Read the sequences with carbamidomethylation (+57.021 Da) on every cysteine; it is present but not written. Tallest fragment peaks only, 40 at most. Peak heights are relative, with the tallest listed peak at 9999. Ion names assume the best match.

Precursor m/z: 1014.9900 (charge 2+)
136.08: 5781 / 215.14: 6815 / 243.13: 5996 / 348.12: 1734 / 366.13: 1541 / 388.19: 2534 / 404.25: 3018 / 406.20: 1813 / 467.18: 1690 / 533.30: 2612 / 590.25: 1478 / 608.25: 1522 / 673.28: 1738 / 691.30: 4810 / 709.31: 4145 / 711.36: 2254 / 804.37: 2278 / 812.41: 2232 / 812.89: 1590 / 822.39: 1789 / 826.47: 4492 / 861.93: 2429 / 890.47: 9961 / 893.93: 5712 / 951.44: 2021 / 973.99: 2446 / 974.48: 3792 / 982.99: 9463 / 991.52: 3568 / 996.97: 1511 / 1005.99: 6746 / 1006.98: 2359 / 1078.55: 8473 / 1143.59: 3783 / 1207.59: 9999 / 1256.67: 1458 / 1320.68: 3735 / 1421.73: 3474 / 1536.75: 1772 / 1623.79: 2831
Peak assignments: 404.25 (y3 +KEK), 533.30 (y4 +E), 890.47 (y7 +PM[Oxidation]L), 991.52 (y8 +T), 1078.55 (y9 +S), 1207.59 (y10 +E), 1320.68 (y11 +L), 1421.73 (y12 +T), 711.36 (y12²⁺), 1536.75 (y13 +D), 1623.79 (y14 +S), 812.41 (y14²⁺), 893.93 (y15²⁺ +Y), 243.13 (b2 +EI), 406.20 (b3 +Y), 608.25 (b5 +SD), 709.31 (b6 +T), 822.39 (b7 +L), 951.44 (b8 +E), 826.47 (y7-CH4SO), 974.48 (y8-NH3), 1143.59 (y10-CH4SO), 1256.67 (y11-CH4SO), 861.93 (y15-CH4SO²⁺), 388.19 (b3-H2O), 590.25 (b5-H2O), 691.30 (b6-H2O), 804.37 (b7-H2O), 215.14 (a2), 982.99 (prec-CH4SO²⁺), 1005.99 (prec-H2O²⁺), 348.12 (int YSD-H2O), 366.13 (int YSD), 467.18 (int YSDT), 136.08 (immonium Y)
Best match: EIYSDTLESTPM[Oxidation]LEKEK, probability 99%
Molecular formula: C87H141N19O34S
Precursor error: +2.2 ppm
Cleavages seen: 11 of 16
Stretches of unproven order: E1-I2, P11-L13, K15-K17

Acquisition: Derived from Homo sapiens. Enzyme used for proteolysis: trypsin. The data were collected using HCD fragmentation.